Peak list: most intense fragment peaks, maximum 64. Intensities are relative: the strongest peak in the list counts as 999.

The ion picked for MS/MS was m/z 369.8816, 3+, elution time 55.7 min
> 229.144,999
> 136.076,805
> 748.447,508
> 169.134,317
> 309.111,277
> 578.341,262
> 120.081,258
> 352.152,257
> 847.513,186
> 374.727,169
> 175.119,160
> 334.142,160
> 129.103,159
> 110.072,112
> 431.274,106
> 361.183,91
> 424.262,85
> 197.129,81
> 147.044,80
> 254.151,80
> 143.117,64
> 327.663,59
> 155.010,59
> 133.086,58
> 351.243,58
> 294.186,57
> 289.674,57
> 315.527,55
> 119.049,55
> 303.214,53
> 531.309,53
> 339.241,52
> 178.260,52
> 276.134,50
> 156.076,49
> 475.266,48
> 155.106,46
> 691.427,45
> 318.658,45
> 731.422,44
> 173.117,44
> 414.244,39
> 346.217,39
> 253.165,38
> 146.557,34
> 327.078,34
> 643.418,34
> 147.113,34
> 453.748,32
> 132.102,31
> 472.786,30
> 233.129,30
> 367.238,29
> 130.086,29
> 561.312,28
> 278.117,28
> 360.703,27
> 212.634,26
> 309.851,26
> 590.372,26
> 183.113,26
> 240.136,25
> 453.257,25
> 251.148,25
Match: YPVGIFQKR
Match probability: 99%
Lower-ranked matches: nothing close
PTMs: none; Elemental formula: C53H82N14O12; Precursor mass error: -0.6 ppm; Explained intensity: 51%; Backbone bonds with an ion: 8 of 8; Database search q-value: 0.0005; Precursor neutral mass: 1106.623 Da
Labelled peaks:
y1: 175.119
y2: 303.214
y3: 431.274
y4: 578.341
y4++: 289.674
y5: 691.427
y5++: 346.217
y6: 748.447
y6++: 374.727
y7: 847.513
y7++: 424.262
y8++: 472.786
y8+++: 315.527
y3-NH3: 414.244
y4-NH3: 561.312
y6-NH3: 731.422
a2: 233.129
PV-CO internal: 169.134
PV internal: 197.129
PVG internal: 254.151
FQ internal: 276.134
PVGI internal: 367.238
immonium F: 120.081
immonium Y: 136.076

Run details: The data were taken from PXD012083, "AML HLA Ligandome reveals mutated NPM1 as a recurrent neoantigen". The sample was sourced from Homo sapiens. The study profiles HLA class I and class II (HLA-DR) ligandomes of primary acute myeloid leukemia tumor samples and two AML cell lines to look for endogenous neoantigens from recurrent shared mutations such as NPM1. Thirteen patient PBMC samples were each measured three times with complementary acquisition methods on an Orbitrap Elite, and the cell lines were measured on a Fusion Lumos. Experimental condition: clinical group: acute myeloid leukemia; extract: HLA-bound peptides (immunoprecipitation). Measurement was carried out with no protease digestion. Precursors were fragmented using HCD.